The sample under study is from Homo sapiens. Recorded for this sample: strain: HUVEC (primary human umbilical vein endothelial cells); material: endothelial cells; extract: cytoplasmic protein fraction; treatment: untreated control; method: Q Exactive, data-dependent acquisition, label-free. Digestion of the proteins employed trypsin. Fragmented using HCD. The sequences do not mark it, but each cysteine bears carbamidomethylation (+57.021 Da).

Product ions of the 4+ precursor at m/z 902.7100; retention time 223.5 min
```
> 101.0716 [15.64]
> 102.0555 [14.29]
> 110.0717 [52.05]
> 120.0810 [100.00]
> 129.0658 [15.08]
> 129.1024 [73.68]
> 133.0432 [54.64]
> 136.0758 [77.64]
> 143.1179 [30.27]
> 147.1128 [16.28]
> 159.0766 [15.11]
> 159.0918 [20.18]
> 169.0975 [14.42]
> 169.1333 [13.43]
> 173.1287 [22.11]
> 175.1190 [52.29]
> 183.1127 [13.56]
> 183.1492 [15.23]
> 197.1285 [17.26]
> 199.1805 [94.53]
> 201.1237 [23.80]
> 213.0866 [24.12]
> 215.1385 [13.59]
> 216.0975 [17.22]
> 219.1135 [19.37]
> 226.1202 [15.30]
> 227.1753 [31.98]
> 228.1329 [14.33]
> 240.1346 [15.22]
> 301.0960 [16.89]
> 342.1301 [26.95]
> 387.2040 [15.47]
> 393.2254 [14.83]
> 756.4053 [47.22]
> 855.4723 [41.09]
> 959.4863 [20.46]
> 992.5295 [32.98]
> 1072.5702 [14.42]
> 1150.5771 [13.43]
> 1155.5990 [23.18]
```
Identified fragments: 175.1190 = y(1) +R; 756.4053 = y(6); 855.4723 = y(7) +V; 992.5295 = y(8) +H; 1155.5990 = y(9) +Y; 227.1753 = b(2) +II; 387.2040 = b(3) +C; 199.1805 = a(2); 129.0658 = int(AG); 159.0766 = int(SA); 173.1287 = int(LS-CO); 183.1127 = int(LS-H2O); 201.1237 = int(LS); 213.0866 = int(PD); 216.0975 = int(SAG); 219.1135 = int(FA); 342.1301 = int(PDE); 101.0716 = Imm-Q; 102.0555 = Imm-E; 110.0717 = Imm-H; 120.0810 = Imm-F; 133.0432 = Imm-C(cam); 136.0758 = Imm-Y
Leading candidate: IICSAGLSLLAEERQEN[+0.9840]LPDEIYHVYSFALR
Chance of being right: 35%
Next best: IICSAGLSLLAEERQ[+0.9840]ENLPDEIYHVYSFALR [15%]; IICSAGLSLLAEERQENLPDEIYHVYSFALR with an M+1 precursor [10%]
Measured neutral mass: 3606.811 Da